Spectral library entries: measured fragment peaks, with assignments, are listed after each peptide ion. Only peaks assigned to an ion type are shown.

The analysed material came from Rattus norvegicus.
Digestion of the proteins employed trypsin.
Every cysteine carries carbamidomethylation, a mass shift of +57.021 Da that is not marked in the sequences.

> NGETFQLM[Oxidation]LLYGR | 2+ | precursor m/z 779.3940
    172.072 : 100 [b2]
    301.114 : 71 [b3]
    120.081 : 69 [imm(F)]
    395.204 : 57 [y3]
    508.288 : 52 [y4]
    232.140 : 49 [y2]
    102.055 : 46 [imm(E)]
    175.119 : 38 [y1]
    284.088 : 35 [b3-NH3]
    144.077 : 33 [a2]
    1257.659 : 30 [y10]
    1009.546 : 28 [y8]
    1156.608 : 27 [y9]
    221.128 : 27 [internal-TF-CO]
    276.134 : 25 [internal-FQ]
    101.071 : 24 [imm(Q)]
    881.480 : 23 [y7]
    1239.658 : 23 [y10-H2O]
    384.151 : 21 [b4-H2O]
    768.405 : 20 [y6]
    155.045 : 20 [b2-NH3]
    378.176 : 19 [y3-NH3]
    288.119 : 19 [internal-GET]
    385.134 : 19 [b4-NH3]
    270.108 : 17 [internal-GET-H2O]
    215.113 : 17 [y2-NH3]
    136.076 : 17 [imm(Y)]
    213.087 : 17 [internal-ET-H2O]
    187.071 : 16 [internal-GE]
    158.092 : 16 [y1-NH3]
    402.161 : 15 [b4]
    377.182 : 13 [internal-TFQ]
    249.123 : 12 [internal-TF]
    242.149 : 11 [internal-QL]
    283.103 : 11 [b3-H2O]
    389.218 : 10 [internal-FQL]
    231.097 : 10 [internal-ET]
    214.155 : 9 [internal-QL-CO]
    112.087 : 9 [imm(R-NH3)]
    491.263 : 7 [y4-NH3]
Chance of being right: 0.90

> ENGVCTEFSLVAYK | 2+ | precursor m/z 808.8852
    226.082 : 100 [b2-H2O]
    283.104 : 78 [b3-H2O]
    381.213 : 76 [y3]
    129.102 : 62 [y1-H2O]
    147.113 : 56 [y1]
    301.114 : 54 [b3]
    310.176 : 52 [y2]
    133.043 : 43 [imm(C(cam))]
    827.467 : 29 [y7]
    244.092 : 29 [b2]
    480.281 : 28 [y4]
    102.055 : 28 [a1]
    1217.584 : 27 [y10]
    130.086 : 26 [y1-NH3]
    1057.553 : 24 [y9]
    136.076 : 24 [imm(Y)]
    680.398 : 23 [y6]
    262.086 : 18 [internal-CT]
    382.171 : 18 [b4-H2O]
    391.127 : 17 [internal-CTE]
    956.507 : 16 [y8]
    120.081 : 15 [imm(F)]
    373.117 : 14 [internal-CTE-H2O]
    201.123 : 13 [internal-SL]
    593.365 : 12 [y5]
    172.071 : 11 [internal-NG]
    231.097 : 11 [internal-TE]
    271.139 : 10 [internal-NGV]
    244.075 : 9 [internal-CT-H2O]
    234.090 : 9 [internal-CT-CO]
Chance of being right: 0.99

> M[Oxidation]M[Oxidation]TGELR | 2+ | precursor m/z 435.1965
    288.203 : 100 [y2]
    575.315 : 88 [y5]
    474.267 : 80 [y4]
    175.119 : 79 [y1]
    658.352 : 33 [y6-CH4SO]
    231.080 : 25 [b2-CH4SO]
    271.176 : 22 [y2-NH3]
    557.303 : 21 [y5-H2O]
    158.092 : 19 [y1-NH3]
    417.245 : 16 [y3]
    295.078 : 14 [b2]
    102.055 : 12 [imm(E)]
    361.676 : 9 [y6^2+]
    112.087 : 9 [imm(R-NH3)]
    288.119 : 9 [internal-TGE]
    159.076 : 7 [internal-TG]
    399.234 : 4 [y3-H2O]
    141.066 : 4 [internal-TG-H2O]
Chance of being right: 0.99

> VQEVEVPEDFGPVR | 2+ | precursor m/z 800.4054
    916.451 : 100 [y8]
    575.331 : 94 [y5]
    228.135 : 84 [b2]
    357.177 : 63 [b3]
    175.119 : 43 [y1]
    211.108 : 42 [b2-NH3]
    1015.517 : 37 [y9]
    1372.671 : 32 [y12]
    201.123 : 31 [internal-EV-CO]
    1145.567 : 30 [y10 13C]
    229.118 : 27 [internal-EV]
    1144.568 : 24 [y10]
Chance of being right: 0.99

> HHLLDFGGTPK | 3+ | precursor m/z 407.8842
    120.081 : 100 [imm(F)]
    244.165 : 61 [y2]
    370.198 : 59 [b3-H2O]
    275.125 : 56 [b2]
    110.072 : 32 [imm(H)]
    388.209 : 22 [b3]
    129.102 : 20 [y1-H2O]
    147.113 : 17 [y1]
    459.256 : 16 [y5]
    226.155 : 13 [y2-H2O]
    441.246 : 9 [y5-H2O]
    130.086 : 8 [y1-NH3]
    251.150 : 8 [b4^2+]
    616.320 : 8 [b5]
    479.260 : 7 [internal-HLLD]
    384.223 : 7 [y4-H2O]
    308.663 : 5 [b5^2+]
    247.130 : 5 [a2]
    606.324 : 4 [y6]
    721.351 : 3 [y7]
    216.098 : 3 [internal-GGT]
    501.293 : 3 [b4]
    588.316 : 3 [y6-H2O]
    342.204 : 2 [internal-LLD]
    138.066 : 2 [b2^2+]
    229.119 : 2 [internal-LD]
    205.097 : 2 [internal-FG]
    159.077 : 2 [internal-GT]
    402.234 : 2 [y4]
Chance of being right: 0.99